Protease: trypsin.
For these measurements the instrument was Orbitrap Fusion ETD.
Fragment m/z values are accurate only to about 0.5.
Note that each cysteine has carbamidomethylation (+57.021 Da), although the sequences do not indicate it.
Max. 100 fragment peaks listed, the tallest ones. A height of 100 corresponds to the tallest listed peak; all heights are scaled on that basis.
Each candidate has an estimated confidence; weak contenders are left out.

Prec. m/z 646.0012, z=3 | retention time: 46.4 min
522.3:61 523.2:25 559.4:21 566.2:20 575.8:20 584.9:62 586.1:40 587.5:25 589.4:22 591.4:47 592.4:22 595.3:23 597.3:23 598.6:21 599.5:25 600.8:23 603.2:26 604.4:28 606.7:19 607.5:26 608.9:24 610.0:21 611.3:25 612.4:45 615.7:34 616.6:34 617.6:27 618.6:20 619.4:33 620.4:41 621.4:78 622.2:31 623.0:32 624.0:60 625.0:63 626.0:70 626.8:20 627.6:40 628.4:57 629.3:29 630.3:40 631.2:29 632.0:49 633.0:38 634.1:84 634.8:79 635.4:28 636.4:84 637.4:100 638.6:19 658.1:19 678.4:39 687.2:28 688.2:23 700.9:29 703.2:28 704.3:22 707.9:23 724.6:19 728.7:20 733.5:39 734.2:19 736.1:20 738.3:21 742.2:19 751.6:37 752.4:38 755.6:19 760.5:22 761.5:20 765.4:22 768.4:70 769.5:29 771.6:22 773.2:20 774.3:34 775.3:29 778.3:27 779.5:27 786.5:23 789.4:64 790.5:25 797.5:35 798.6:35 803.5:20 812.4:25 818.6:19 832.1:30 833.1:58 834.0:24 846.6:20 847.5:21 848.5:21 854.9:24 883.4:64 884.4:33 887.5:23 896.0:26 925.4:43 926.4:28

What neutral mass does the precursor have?
Computed: 1934.982 Da. Method: (m/z − 1.00728) × 3.

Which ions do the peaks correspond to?
| m/z | ion |
|---|---|
| 522.3 | y4+ |
| 621.4 | y5+ |
| 768.4 | y6+ |
| 883.4 | y7+ |
| 630.3 | y10++ |
| 760.5 | y12++ |
| 778.3 | b6+ |
| 925.4 | b7+ |
| 584.9 | b9++ |
| 707.9 | b11++ |
| 833.1 | b13++ |
| 523.2 | y4+ 13C |
| 622.2 | y5+ 13C |
| 769.5 | y6+ 13C |
| 884.4 | y7+ 13C |
| 926.4 | b7+ 13C |

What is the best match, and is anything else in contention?
MERPYTFKDFVLHPR [99%]

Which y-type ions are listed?
y4, y5, y6, y7, y10 and y12.

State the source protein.
E3 ubiquitin-protein ligase NEDD4 (Nedd4, P46935), residues 179 to 193.

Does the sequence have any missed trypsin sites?
The count is 1, after K8.